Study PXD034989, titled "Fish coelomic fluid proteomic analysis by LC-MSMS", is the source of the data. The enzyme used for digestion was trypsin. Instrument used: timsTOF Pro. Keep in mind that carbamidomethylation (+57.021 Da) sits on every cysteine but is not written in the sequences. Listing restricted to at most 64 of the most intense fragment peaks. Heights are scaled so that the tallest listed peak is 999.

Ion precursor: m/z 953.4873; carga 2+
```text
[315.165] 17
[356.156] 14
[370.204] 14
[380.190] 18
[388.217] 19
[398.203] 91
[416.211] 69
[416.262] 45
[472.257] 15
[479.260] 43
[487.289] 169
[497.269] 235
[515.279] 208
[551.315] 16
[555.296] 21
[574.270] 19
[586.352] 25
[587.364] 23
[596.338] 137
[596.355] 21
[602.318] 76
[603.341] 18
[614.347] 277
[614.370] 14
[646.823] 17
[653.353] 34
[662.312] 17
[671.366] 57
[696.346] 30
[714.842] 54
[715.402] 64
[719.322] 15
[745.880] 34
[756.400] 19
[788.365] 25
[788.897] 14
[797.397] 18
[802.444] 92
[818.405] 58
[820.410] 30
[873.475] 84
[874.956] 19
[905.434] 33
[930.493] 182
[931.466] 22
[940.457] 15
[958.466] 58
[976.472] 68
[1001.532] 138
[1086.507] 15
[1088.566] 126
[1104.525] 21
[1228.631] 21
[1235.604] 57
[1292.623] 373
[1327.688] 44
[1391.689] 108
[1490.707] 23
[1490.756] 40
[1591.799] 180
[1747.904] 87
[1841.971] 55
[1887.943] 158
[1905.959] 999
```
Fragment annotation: 416.26 (y3), 487.29 (y4), 602.32 (y5), 715.40 (y6), 802.44 (y7), 873.48 (y8), 930.49 (y9), 1001.53 (y10), 1088.57 (y11), 1235.60 (y12), 1292.62 (y13), 646.82 (y13++), 1391.69 (y14), 696.35 (y14++), 1490.76 (y15), 745.88 (y15++), 1591.80 (y16), 1747.90 (y18), 315.17 (b4), 416.21 (b5), 515.28 (b6), 614.35 (b7), 671.37 (b8), 818.41 (b9), 905.43 (b10), 976.47 (b11), 1104.53 (b13), 1490.71 (b17), 1327.69 (y14-CH4SO), 398.20 (b5-H2O), 497.27 (b6-H2O), 596.34 (b7-H2O), 653.35 (b8-H2O), 958.47 (b11-H2O), 1086.51 (b13-H2O), 388.22 (a5), 586.35 (a7), 1905.96 (precursor)
First choice: SAGVTVVGM[Oxidation]SAGASIDALQR (secure)
Modifications: oxidation on M9
Cleavages seen: 15 of 19
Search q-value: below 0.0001
From protein: VWFA domain-containing protein (A0A8C9XHF1)
Residues the ladder does not order: S1-A2, G3-V4, L18-R20